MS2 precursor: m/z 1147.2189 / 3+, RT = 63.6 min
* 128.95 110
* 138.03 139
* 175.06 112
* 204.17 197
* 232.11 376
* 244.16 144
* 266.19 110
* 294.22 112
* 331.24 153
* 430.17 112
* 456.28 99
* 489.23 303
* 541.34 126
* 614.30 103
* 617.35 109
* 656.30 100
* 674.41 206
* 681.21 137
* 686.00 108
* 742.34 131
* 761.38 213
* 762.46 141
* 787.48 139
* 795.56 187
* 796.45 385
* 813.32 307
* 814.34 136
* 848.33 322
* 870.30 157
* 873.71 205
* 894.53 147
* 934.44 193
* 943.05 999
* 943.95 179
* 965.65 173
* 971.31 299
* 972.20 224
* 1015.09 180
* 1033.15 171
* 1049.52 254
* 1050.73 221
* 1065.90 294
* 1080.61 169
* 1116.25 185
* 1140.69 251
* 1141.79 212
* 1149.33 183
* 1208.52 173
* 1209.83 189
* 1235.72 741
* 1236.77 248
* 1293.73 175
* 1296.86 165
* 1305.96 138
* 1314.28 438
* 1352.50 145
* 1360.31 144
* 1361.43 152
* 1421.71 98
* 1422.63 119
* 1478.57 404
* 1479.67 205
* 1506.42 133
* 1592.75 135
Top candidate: GAVDSPSQAGPLETTSGPPVLGGNSNSNSSGGAGTVGR [0.99]
Precursor mass error: +2.9 ppm; Intensity explained: 54%; Protein: SH2B adapter protein 1 (Sh2b1, Q91ZM2); Taxon: Mus musculus; Residues whose order the peaks leave open: G1-A2, V3-S5, P6-S7, P11-L12, P19-V20, G23-N26, S27-N28, G32-A33, G34-T35
Fragment matches: 943.05 = y21 2+, 1314.28 = y29 2+, 1478.57 = y17, 796.45 = y18 2+, 232.11 = y2, 848.33 = y10, 813.32 = b9, 489.23 = y5, 971.31 = y22 2+, 1065.90 = y24 2+, 1049.52 = y12, 761.38 = y9, 674.41 = y8, 1479.67 = y17 isotope, 1116.25 = y25 2+, 1015.09 = y23 2+, 1080.61 = b12, 1296.86 = b28 2+, 870.30 = b10, 331.24 = y3, 894.53 = y20 2+, 814.34 = b9 isotope, 742.34 = b8, 430.17 = b5, 175.06 = y1, 128.95 = b2, 617.35 = y7, 614.30 = b7, 656.30 = y8-H2O, 1421.71 = y16

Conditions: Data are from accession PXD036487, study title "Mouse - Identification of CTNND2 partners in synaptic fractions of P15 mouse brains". In terms of species, the sample is from Mus musculus. The study seeks binding partners of the synaptic protein CTNND2 (delta-catenin) in developing synapses. Synaptic membrane fractions from postnatal day 15 mouse brains were immunoprecipitated with an anti-CTNND2 antibody or control rabbit IgG, and the bound proteins were identified by LC-MS/MS. Sample conditions: strain: Swiss; material: brain synaptic membrane fraction; time: postnatal day 15. The protease used was trypsin. Acquired on Orbitrap Fusion with HCD. Expect fragment mass errors of up to 0.5 m/z.